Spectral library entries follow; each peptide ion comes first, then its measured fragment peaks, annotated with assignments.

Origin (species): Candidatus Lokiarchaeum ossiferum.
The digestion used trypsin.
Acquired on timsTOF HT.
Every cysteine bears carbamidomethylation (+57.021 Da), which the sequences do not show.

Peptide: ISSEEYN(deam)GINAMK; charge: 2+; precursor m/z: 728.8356
270.14 [11%][b3-18]  280.05 [12%]  283.10 [14%]  310.10 [12%]  359.12 [15%]
367.11 [15%]  397.14 [13%]  399.18 [24%]  414.16 [20%]  414.16 [14%]
417.20 [14%][b4]  430.19 [12%]  433.15 [12%]  440.17 [12%]  454.75 [15%]
458.18 [19%]  500.22 [12%]  501.21 [11%]  518.25 [18%]  536.27 [20%]
558.28 [12%]  569.24 [13%]  585.26 [40%][y10^2]  612.22 [13%]  613.82 [12%]
614.32 [15%]  615.81 [15%]  615.82 [88%]  615.83 [13%]  620.27 [25%][y11-17^2]
628.77 [13%][y11^2]  631.28 [12%]  633.34 [70%][y6]  657.49 [17%]  672.29 [16%][y12^2]
690.84 [14%]  702.83 [15%]  703.32 [15%]  712.31 [12%]  718.32 [14%]
731.34 [15%][y7-17]  748.37 [100%][y7]  813.37 [39%]  814.36 [40%]  824.33 [15%][b7]
845.47 [25%]  911.38 [15%]  911.43 [83%][y8]  918.49 [15%]  918.50 [11%]
932.51 [47%]  934.51 [25%]  999.44 [23%]  1000.43 [16%]  1040.47 [87%][y9]
1046.55 [13%]  1060.57 [16%]  1089.54 [16%]  1169.50 [15%]  1169.51 [23%][y10]
1186.50 [13%]  1256.55 [63%][y11]  1343.58 [17%][y12]  1344.58 [27%][y12 13C]
Reliability: 99%

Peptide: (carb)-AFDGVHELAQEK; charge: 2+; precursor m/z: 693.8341
249.91 [5%]  262.12 [7%][b2]  276.15 [6%][y2]  320.12 [4%][int(FDG)]  320.13 [5%]
377.14 [5%]  391.15 [5%]  391.16 [4%]  391.19 [7%]  423.20 [7%][int(GVHE)]
427.72 [23%][y7^2]  434.15 [4%]  434.17 [26%][b4]  440.22 [5%]  462.24 [4%]
475.25 [14%][y4]  505.76 [4%]  505.77 [21%][y9^2]  506.26 [10%]  516.31 [4%]
533.24 [6%][b5]  545.77 [4%]  563.28 [15%][y10^2]  563.78 [17%][y10^2 13C]  572.29 [4%]
579.30 [7%]  588.33 [14%][y5]  627.81 [4%][y11-18^2]  636.80 [6%]  636.81 [32%][y11^2]
642.29 [5%]  655.82 [4%]  663.32 [7%]  663.83 [6%]  670.29 [18%][b6]
672.33 [100%]  672.81 [6%]  684.83 [17%][parent-18^2]  685.32 [60%][parent-17^2]  685.34 [16%]
700.37 [5%]  717.38 [34%][y6]  719.38 [6%]  757.33 [5%]  799.34 [14%][b7]
854.44 [55%][y7]  865.42 [5%]  869.41 [6%]  896.40 [5%]  912.42 [16%][b8]
953.50 [6%]  953.51 [4%][y8]  966.42 [6%]  983.46 [14%][b9]  984.45 [7%]
997.47 [4%]  1010.52 [6%]  1010.53 [10%][y9]  1090.50 [6%]  1107.56 [4%]
1111.51 [4%][b10]  1125.56 [8%][y10]  1197.57 [4%]  1223.54 [4%][b11-17]
Reliability: 85%